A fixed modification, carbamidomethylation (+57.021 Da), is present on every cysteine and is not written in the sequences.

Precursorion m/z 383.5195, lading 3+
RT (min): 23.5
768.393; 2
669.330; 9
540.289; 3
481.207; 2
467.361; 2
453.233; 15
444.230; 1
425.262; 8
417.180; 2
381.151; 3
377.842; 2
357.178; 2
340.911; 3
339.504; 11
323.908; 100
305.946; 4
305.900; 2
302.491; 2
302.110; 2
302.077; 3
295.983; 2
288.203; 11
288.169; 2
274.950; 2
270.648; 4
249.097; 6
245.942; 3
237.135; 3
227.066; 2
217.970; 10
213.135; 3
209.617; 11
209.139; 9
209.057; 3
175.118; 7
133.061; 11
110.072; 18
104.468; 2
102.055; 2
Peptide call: DQHVEDHLR, 0.99
Modified residues: none
Calculated monoisotopic mass: 1147.5370 Da
Precursor mass error: -0.3 ppm
Explained intensity: 33%
Bonds covered: 7 of 8
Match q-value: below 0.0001
Neutral mass: 1147.537 Da
Annotation:
102.055 → imm. E
110.072 → imm. H
175.118 → y1
213.135 → y3^2
227.066 → b2-17
270.648 → y4^2
288.203 → y2
302.491 → y7^3
377.842 → p-17^3
381.151 → b3
425.262 → y3
444.230 → y7-18^2
453.233 → y7^2
481.207 → HVED internal
540.289 → y4
669.330 → y5
768.393 → y6

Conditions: This one is from Arabidopsis thaliana. Digestion of the proteins employed trypsin. Fragmentation was carried out by HCD, with Q Exactive HF as the instrument.